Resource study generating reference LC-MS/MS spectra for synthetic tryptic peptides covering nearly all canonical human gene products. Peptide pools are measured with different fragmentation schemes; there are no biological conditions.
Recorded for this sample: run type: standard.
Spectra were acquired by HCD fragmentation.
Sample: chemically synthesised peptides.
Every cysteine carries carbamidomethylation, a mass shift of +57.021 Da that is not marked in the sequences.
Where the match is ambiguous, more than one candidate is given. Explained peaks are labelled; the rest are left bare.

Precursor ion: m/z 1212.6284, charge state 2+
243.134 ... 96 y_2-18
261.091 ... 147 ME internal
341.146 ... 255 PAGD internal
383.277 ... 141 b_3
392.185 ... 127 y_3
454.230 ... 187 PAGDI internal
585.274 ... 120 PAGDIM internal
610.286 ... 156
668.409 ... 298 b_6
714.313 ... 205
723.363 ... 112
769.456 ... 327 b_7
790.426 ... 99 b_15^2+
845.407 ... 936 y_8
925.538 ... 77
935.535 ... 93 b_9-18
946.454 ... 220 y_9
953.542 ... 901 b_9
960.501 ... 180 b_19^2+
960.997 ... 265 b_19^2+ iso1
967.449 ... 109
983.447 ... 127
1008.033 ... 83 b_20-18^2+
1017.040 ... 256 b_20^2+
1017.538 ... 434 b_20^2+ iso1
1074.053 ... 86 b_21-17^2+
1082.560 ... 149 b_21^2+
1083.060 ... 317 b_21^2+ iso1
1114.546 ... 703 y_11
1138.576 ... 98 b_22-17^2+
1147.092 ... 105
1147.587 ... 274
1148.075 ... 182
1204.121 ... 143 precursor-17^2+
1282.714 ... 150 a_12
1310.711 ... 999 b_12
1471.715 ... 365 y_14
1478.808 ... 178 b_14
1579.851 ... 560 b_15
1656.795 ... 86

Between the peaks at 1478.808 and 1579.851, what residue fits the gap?
Peak-to-peak difference 101.043; matches threonine (T), residue mass 101.048.

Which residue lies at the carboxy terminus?
L/I = leucine or isoleucine.

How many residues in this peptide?
23 residues.

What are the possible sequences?
#1 LLRLGDTPSPPYPATPAGDIMEL (confident)

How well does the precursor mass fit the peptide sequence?
Calc. m/z 1212.6276, error +0.7 ppm.

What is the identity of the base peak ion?
The peak at m/z 1310.711 is b_12: the first 12 residues (LLRLGDTPSPPY), charge 1+.